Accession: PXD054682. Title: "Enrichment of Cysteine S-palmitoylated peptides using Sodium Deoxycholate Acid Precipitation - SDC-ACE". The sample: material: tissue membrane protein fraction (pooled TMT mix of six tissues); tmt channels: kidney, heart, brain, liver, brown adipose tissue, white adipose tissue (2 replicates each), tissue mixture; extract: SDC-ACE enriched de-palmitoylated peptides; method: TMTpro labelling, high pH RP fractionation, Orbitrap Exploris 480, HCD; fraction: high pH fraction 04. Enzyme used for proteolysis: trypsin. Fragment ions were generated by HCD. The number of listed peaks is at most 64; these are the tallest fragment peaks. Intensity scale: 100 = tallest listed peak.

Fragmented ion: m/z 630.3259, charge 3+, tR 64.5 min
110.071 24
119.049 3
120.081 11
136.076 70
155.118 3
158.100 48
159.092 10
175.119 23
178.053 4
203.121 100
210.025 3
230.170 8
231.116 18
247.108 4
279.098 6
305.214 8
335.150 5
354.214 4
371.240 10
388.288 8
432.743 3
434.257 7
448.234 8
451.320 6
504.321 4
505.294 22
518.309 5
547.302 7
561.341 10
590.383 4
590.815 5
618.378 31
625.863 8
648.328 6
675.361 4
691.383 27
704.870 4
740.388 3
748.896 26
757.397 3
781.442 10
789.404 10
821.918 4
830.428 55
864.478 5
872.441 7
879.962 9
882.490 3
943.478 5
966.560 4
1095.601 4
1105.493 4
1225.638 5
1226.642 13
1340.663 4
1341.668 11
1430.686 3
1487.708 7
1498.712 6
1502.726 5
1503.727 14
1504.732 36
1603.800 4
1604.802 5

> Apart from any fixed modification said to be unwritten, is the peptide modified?
Yes, it is modified: a TMTpro tag on the N-terminus, oxidation on M7 and carbamidomethylation on C12.

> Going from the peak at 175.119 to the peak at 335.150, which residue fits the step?
Subtraction gives 160.031, which matches the residue mass of cysteine (C) with carbamidomethylation (160.031).

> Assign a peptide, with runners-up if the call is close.
[TMTpro]-EAIYTAM[Oxidation]NQVLC[Carbamidomethyl]R (0.99)

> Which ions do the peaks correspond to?
- 175.119: y1
- 335.150: y2
- 448.234: y3
- 547.302: y4
- 675.361: y5
- 789.404: y6
- 434.257: b1
- 505.294: b2
- 618.378: b3
- 781.442: b4
- 882.490: b5
- 872.441: y7-CH4SO
- 943.478: y8-CH4SO
- 864.478: b5-H2O
- 590.383: a3
- 136.076: imm. Y
- 305.214: intact tag

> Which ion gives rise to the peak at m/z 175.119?
m/z 175.119 = y1; the last residue (R), charge 1+.

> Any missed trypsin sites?
Count: 0.